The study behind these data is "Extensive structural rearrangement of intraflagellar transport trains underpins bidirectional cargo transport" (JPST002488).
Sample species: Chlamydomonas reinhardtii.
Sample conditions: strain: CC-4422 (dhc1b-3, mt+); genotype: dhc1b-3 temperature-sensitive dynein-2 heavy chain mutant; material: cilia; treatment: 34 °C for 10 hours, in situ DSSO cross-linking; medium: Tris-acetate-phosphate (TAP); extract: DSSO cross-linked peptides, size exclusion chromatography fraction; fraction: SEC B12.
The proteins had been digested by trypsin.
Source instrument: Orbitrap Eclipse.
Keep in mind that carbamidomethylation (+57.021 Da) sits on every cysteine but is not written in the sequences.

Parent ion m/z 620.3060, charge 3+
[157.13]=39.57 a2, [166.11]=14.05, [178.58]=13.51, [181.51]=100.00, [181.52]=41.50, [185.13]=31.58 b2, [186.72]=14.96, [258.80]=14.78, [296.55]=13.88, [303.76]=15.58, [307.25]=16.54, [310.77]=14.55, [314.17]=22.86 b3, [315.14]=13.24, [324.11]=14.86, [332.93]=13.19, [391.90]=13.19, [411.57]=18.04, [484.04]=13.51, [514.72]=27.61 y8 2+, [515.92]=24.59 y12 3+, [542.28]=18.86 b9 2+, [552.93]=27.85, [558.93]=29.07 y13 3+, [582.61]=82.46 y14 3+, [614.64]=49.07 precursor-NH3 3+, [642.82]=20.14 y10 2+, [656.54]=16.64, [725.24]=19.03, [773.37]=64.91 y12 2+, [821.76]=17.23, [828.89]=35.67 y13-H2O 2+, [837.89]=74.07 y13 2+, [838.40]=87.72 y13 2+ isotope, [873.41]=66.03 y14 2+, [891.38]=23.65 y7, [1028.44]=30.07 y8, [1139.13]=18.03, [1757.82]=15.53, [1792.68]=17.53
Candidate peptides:
1. LAEFNKKHDENETQR (almost certain)
Molecular formula: C78H123N25O28 | Bonds covered: 7 of 14 | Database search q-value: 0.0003 | Protein: AAA+ ATPase domain-containing protein (CHLRE_14g627576v5, A0A2K3CYE9) | Location: 354-368 | Order not shown by the fragments: F4-N5, E10-R15